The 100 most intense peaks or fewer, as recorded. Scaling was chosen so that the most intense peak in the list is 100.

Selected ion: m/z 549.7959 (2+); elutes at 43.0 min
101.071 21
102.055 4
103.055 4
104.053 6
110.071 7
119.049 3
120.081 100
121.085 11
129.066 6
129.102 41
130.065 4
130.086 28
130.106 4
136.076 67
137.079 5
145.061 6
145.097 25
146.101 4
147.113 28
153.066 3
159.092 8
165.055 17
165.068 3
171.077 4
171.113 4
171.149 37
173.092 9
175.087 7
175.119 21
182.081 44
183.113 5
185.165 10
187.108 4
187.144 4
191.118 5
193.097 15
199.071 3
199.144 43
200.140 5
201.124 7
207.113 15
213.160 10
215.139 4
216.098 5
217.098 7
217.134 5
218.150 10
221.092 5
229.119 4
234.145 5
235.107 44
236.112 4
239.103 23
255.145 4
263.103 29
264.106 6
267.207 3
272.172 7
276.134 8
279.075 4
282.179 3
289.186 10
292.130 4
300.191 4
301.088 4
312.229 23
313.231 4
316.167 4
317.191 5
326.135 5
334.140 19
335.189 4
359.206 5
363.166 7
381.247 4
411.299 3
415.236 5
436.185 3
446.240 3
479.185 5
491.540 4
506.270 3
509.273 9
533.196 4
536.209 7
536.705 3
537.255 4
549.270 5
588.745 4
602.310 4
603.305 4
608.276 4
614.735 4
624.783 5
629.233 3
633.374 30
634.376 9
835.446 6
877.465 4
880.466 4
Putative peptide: VVLVSFQSGY
Chance of being right: 99%
Mods: none
Elemental formula: C52H79N11O15
Theoretical neutral mass: 1097.5757 Da
Mass error: +1.4 ppm
Explained intensity: 38%
Measured neutral mass: 1097.577 Da
Cleavage: one end was not made by the enzyme
Matched peaks: [(182.081, "y(1)"), (239.103, "y(2)"), (326.135, "y(3)"), (199.144, "b(2)"), (312.229, "b(3)"), (411.299, "b(4)"), (221.092, "y(2)-H2O"), (436.185, "y(4)-H2O"), (171.149, "a(2)"), (282.179, "int. LVS-H2O"), (300.191, "int. LVS"), (363.166, "int. SFQ"), (101.071, "Imm-Q"), (120.081, "Imm-F"), (136.076, "Imm-Y"), (121.085, "Imm-F iso1"), (137.079, "Imm-Y iso1"), (313.231, "b(3) iso1")]

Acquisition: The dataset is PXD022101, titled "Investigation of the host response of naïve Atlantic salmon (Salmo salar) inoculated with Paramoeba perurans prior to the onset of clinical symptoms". The biological material was derived from Salmo salar. The sample: material: blood serum. Proteolysis: trypsin. Spectra were acquired by HCD fragmentation; the instrument was Q Exactive.